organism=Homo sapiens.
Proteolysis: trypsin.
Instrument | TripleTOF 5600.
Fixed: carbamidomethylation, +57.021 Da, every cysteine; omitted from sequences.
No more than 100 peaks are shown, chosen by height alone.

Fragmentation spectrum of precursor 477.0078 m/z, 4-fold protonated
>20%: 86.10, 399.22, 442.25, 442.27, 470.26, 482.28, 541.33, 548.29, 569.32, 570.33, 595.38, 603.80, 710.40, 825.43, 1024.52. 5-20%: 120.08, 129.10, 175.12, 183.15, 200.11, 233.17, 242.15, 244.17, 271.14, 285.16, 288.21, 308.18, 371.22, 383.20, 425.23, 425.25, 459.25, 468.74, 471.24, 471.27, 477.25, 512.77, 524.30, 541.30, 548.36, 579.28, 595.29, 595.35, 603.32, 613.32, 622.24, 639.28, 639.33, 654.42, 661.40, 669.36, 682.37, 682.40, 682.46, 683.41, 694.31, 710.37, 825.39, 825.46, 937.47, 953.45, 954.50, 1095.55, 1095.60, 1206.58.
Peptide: RQNAVLQAAQDDLGHLR (almost certain, 99%)
PTMs: none
Calculated monoisotopic mass: 1903.9977 Da
Precursor error: +2.3 ppm
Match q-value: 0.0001
From protein: Rab GTPase-binding effector protein 1 (RABEP1, Q15276)
Position in protein: 59-75
Organism: Homo sapiens
Precursor neutral mass: 1904.002 Da
Fragment ions:
immonium L/I: 86.10
y1: 175.12
b3²⁺: 200.11
int LQ: 242.15
int QAA: 271.14
b2: 285.16
a3: 371.22
b3: 399.22
y8-NH3²⁺: 468.74
b4: 470.26
y4: 482.28
y9²⁺: 512.77
a5: 541.33
y10²⁺: 548.29
b5: 569.32
y5: 595.38
y11-H2O²⁺: 603.32
y11-NH3²⁺: 603.80
b6: 682.40
y6: 710.40
y7: 825.43
y9: 1024.52
y10: 1095.55
y11-NH3: 1206.58